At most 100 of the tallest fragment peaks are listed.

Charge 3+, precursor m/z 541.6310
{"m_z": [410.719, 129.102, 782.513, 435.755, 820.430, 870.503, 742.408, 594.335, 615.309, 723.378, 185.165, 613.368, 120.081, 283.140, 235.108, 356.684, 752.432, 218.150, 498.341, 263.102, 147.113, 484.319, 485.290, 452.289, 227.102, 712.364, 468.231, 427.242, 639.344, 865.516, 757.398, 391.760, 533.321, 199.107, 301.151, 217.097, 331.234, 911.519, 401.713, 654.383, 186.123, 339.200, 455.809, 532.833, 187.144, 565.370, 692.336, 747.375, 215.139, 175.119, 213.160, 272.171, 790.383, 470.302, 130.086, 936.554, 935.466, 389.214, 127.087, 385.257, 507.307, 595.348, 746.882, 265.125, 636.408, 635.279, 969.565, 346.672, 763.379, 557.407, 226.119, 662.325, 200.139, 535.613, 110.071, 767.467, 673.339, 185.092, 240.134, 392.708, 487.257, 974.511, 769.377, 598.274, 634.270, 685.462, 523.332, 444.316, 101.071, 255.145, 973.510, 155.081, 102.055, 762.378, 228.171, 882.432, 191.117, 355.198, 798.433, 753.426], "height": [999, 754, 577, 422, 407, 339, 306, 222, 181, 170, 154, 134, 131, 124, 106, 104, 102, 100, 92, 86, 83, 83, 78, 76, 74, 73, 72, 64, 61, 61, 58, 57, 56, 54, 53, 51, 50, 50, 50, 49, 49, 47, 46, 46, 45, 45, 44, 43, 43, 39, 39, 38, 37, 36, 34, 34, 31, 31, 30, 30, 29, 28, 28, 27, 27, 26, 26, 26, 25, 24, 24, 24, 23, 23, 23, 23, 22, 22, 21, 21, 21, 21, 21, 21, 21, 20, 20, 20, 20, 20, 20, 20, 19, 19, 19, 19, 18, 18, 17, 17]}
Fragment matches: 389.214 (y3); 615.309 (y5); 712.364 (y6); 356.684 (y6++); 769.377 (y7); 185.092 (b2); 654.383 (b6); 767.467 (b7); 911.519 (b9); 101.071 (Imm-Q); 102.055 (Imm-E)
Likeliest peptide: SPIKVEISGPPEKNQ - high
PTMs: none
Error: +2.2 ppm
Matched intensity: 7%
Bonds covered: 7 of 14
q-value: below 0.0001
Organism: Akkermansia muciniphila
Precursor neutral mass: 1621.871 Da
Order not fixed by the main ion series: S1-P2, I3-E6, P11-E12, K13-Q15
Probable co-eluting peptide: FDPESFRGK (2+), giving 147.113 (y1); 263.102 (b2); 507.307 (y4); 594.335 (y5); 723.378 (y6); 820.430 (y7)

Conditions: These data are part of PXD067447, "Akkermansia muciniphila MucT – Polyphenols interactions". The sample derives from Akkermansia muciniphila ATCC BAA-835. The protease used was trypsin. The instrument in this experiment was Orbitrap Exploris 480; ions were fragmented by HCD.